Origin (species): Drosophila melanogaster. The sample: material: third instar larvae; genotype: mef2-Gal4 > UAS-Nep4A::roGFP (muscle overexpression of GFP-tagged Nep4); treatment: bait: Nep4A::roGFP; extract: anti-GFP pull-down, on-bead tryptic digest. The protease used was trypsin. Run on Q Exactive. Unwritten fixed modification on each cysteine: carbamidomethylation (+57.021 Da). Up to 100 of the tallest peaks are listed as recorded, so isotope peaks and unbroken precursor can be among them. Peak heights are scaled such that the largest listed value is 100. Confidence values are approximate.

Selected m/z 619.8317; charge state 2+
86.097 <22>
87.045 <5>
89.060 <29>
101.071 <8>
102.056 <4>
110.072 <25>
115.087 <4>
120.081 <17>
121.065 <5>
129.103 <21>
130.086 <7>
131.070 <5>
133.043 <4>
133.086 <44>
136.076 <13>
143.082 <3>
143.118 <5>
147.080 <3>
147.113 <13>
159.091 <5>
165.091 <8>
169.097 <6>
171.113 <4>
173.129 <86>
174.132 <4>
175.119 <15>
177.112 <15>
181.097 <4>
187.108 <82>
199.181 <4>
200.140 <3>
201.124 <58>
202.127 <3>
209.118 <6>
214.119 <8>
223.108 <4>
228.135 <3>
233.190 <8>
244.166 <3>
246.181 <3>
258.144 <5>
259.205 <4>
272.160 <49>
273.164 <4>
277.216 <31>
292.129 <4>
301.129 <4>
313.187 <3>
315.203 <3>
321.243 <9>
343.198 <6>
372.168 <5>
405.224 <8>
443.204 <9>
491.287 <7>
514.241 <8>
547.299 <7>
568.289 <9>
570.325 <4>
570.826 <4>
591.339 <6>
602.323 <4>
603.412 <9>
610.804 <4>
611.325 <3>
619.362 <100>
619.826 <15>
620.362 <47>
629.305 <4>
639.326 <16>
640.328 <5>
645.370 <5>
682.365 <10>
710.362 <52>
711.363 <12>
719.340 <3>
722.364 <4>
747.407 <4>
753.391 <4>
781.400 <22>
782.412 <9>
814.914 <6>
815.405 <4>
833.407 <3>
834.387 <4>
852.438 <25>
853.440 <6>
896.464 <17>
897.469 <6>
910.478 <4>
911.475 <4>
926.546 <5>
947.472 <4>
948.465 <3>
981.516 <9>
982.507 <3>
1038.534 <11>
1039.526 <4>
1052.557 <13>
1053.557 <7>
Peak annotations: [(110.072, "imm(H)"), (136.076, "imm(Y)"), (169.097, "y2-H2O"), (173.129, "a2"), (174.132, "a2 iso1"), (187.108, "y2"), (201.124, "b2"), (202.127, "b2 iso1"), (244.166, "a3"), (258.144, "y3"), (272.160, "b3"), (273.164, "b3 iso1"), (315.203, "a4"), (343.198, "b4"), (372.168, "int(AHY)"), (405.224, "int(PVAH)"), (443.204, "int(AHYA)"), (568.289, "int(PVAHY)"), (619.826, "precursor 2+"), (629.305, "y6"), (639.326, "int(PVAHYA)"), (640.328, "int(PVAHYA) iso1"), (896.464, "y9"), (897.469, "y9 iso1"), (910.478, "b9"), (911.475, "b9 iso1"), (981.516, "b10"), (1038.534, "y11"), (1052.557, "b11"), (1053.557, "b11 iso1")]
Call: TVAAPVAHYAAPA
Probability correct: 99%
Modified residues: none; Formula: C57H87N15O16; Precursor error: +2.7 ppm; Explained intensity: 40%; Backbone bonds with an ion: 7 of 12; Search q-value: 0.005; Protein: Ccp84Ad (Ccp84Ad, O97061); Organism: Drosophila melanogaster; Precursor neutral mass: 1237.649 Da; Specificity: one end was not made by the enzyme; Order taken from the database: T1-V2, P5-A7, H8-Y9, P12-A13